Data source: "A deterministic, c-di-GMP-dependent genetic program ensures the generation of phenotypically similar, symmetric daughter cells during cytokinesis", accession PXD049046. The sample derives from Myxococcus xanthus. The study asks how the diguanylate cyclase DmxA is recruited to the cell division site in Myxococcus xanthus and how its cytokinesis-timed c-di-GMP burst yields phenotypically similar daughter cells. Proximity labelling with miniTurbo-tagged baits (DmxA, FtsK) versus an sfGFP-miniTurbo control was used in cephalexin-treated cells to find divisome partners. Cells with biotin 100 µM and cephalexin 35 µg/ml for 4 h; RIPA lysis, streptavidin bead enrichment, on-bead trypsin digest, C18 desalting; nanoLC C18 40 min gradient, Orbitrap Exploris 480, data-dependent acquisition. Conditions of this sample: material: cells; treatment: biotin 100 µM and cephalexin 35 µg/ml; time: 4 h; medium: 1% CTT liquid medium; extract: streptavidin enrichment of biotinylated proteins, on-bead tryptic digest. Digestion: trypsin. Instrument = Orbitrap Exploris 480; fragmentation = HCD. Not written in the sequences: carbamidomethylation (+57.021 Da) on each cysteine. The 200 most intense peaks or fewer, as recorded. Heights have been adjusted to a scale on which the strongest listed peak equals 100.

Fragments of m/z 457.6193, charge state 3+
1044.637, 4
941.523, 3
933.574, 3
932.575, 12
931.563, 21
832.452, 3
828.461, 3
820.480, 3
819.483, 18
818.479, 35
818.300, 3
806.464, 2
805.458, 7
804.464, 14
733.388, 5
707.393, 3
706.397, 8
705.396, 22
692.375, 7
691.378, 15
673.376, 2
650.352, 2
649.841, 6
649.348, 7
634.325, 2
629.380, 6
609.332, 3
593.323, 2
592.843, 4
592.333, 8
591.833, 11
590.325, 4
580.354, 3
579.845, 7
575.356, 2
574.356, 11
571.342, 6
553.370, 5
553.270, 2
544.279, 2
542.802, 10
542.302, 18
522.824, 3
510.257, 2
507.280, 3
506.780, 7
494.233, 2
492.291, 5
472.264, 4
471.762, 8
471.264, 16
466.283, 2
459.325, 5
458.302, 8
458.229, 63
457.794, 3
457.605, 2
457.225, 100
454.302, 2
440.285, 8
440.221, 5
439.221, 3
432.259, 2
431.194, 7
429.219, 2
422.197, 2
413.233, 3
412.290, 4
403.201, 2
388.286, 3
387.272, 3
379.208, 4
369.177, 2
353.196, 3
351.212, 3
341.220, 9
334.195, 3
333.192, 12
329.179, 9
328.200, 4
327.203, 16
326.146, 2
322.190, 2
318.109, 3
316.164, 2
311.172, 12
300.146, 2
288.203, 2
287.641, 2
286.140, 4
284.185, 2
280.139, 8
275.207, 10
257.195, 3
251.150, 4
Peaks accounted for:
y2-H2O	257.20
y2	275.21
int. MDA	318.11
b3	327.20
y6^2	353.20
y3	388.29
a4	412.29
int. LMDA	431.19
b4	440.29
int. NLIL	454.30
y4	459.33
y8^2	466.28
y9^2	522.82
b5	553.37
y10-NH3^2	571.34
y5	574.36
y5+i	575.36
y10^2	579.85
y11^2	629.38
y6	705.40
y6+i	706.40
y7	818.48
y7+i	819.48
y7+2i	820.48
y8	931.56
y8+i	932.58
y8+2i	933.57
y9	1044.64
Candidate: LVNLILMDAIKK
Confidence: secure
Alternatives: none found
Mods: none | Mass error: -0.5 ppm | Bond coverage: 10 of 11 | Species: Myxococcus xanthus | Observed mass: 1369.836 Da
Another precursor seems to contribute: ADVAAHITGTVWK (3+), giving b3 286.14, y2 333.19, y3 432.26, y5 590.33, y6 691.38